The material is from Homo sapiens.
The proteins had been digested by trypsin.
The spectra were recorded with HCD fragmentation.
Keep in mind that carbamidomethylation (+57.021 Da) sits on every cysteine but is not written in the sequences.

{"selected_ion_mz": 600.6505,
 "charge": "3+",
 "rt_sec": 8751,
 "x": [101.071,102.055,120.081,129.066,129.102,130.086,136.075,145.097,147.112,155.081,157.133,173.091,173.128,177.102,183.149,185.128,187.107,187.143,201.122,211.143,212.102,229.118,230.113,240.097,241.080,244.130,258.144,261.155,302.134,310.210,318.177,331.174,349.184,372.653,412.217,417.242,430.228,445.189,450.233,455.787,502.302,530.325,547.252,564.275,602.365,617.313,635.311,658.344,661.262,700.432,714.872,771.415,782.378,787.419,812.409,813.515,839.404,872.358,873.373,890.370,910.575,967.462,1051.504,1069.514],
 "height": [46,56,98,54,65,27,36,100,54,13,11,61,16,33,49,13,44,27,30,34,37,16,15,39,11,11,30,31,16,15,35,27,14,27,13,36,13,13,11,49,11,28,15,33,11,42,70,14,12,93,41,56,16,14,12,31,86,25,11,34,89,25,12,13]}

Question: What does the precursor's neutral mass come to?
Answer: (m/z − 1.00728) × 3 = 1798.930 Da.

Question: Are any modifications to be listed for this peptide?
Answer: No modifications to list.

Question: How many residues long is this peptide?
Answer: Length: 17 residues.

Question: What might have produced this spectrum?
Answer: VSEESETQPLVALVGNK, probability 0.99

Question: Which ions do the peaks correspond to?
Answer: 101.07 immonium Q; 102.06 immonium E; 129.10 y1-H2O; 130.09 y1-NH3; 147.11 y1; 187.11 b2; 244.13 y2-NH3; 261.16 y2; 310.21 internal PLV; 318.18 y3; 417.24 y4; 445.19 b4; 455.79 y9(2+); 530.33 y5; 661.26 b6; 700.43 y7; 813.52 y8; 872.36 b8-H2O; 890.37 b8; 910.58 y9

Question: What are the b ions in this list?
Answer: b2, b4, b6 and b8.